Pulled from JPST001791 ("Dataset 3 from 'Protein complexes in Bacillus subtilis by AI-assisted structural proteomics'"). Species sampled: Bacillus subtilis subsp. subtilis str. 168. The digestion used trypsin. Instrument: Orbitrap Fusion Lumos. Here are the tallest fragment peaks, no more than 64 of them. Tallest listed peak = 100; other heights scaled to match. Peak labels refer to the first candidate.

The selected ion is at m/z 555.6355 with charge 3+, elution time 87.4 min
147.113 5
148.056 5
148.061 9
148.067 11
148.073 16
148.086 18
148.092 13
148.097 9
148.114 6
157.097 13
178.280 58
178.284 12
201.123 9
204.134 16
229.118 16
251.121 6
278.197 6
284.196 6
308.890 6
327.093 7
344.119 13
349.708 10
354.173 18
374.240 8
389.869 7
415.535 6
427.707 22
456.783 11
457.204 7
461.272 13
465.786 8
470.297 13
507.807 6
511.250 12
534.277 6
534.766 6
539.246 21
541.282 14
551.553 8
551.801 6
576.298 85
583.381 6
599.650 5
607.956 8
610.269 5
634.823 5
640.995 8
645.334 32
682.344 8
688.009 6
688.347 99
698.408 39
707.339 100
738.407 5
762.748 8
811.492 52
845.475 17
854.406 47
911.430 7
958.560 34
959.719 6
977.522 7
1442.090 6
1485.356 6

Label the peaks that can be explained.
y1 (147.113), y2 (204.134), y4 (374.240), y5 (461.272), y6 (576.298), y7 (707.339), y7^2 (354.173), y8 (854.406), y8^2 (427.707), b4 (470.297), b5 (583.381), b6 (698.408), b6^2 (349.708), b7 (811.492), b8 (958.560), int(DI-CO) (201.123), int(DI) (229.118)

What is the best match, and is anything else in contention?
#1 LKDIIDLFMDSGLGK [secure, 99%]